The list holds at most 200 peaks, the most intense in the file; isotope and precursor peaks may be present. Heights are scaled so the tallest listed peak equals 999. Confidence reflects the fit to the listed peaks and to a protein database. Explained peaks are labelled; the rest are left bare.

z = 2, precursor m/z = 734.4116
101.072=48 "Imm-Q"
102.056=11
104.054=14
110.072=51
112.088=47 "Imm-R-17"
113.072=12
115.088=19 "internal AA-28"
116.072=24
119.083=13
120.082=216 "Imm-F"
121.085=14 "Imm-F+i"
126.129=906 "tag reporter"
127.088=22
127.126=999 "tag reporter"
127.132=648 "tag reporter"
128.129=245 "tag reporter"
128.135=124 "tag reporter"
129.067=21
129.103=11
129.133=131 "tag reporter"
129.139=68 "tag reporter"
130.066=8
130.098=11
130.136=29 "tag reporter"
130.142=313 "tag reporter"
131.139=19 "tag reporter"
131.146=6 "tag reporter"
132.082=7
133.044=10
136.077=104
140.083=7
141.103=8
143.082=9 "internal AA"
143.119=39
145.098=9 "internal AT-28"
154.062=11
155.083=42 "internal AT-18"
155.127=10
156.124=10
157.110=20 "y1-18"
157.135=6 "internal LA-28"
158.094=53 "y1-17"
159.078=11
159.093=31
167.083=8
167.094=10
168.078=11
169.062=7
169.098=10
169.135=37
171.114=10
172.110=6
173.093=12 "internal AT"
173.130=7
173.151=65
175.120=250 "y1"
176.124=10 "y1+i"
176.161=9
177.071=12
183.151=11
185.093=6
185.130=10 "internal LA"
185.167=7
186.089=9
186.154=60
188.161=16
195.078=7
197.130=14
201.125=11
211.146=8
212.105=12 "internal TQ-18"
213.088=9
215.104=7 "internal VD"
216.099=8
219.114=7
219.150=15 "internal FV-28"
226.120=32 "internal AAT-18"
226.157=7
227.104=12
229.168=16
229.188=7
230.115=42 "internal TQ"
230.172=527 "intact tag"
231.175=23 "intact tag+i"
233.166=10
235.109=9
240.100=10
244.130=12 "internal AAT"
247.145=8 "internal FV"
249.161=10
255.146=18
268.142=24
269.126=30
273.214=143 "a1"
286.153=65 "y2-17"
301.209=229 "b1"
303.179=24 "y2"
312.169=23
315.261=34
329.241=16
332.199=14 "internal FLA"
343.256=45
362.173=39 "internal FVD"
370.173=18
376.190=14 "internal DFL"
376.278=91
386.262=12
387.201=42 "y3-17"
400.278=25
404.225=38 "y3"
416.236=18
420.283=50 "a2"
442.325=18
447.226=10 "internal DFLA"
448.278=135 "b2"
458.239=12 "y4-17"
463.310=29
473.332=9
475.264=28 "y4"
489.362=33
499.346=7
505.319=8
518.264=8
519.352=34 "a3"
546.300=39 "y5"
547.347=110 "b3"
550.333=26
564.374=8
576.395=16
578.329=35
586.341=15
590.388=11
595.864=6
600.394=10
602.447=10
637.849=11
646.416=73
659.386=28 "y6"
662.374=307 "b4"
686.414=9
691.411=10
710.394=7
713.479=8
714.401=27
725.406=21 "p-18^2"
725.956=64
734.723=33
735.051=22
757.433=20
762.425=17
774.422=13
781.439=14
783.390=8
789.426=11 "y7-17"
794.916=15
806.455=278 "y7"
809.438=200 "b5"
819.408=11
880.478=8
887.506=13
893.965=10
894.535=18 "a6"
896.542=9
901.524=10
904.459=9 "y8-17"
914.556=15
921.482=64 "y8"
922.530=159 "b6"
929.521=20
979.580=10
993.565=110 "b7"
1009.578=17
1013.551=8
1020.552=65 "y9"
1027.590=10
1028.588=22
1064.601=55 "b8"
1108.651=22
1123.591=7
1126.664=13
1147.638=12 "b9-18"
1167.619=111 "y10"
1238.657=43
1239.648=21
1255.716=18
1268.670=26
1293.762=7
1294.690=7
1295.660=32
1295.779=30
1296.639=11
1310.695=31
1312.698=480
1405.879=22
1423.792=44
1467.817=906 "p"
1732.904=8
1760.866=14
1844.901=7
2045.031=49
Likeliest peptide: [TMT6plex]-AFVDFLAATQR
Reliability: 0.99
Other contenders: -
Modifications: a TMT 6/10/11-plex tag on the N-terminus
Molecular formula: C65[13C]4H107N16[15N]O18
Theoretical neutral mass: 1466.8085 Da
Precursor error: +0.1 ppm
Cleavages seen: 10 of 10
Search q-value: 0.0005
Species: Cupriavidus necator
Precursor neutral mass: 1466.809 Da
Order not shown by the fragments: none

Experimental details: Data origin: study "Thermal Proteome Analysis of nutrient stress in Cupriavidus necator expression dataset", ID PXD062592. The origin of the sample is Cupriavidus necator H16. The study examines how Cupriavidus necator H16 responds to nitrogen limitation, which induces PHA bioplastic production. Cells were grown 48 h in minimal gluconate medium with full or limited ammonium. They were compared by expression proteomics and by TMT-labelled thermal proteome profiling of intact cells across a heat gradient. Sample conditions: strain: H16; material: cells. The protease used was trypsin. Run on Q Exactive. Peaks come from MaxQuant's processed lists, in which most multiply charged fragments are given as 1+.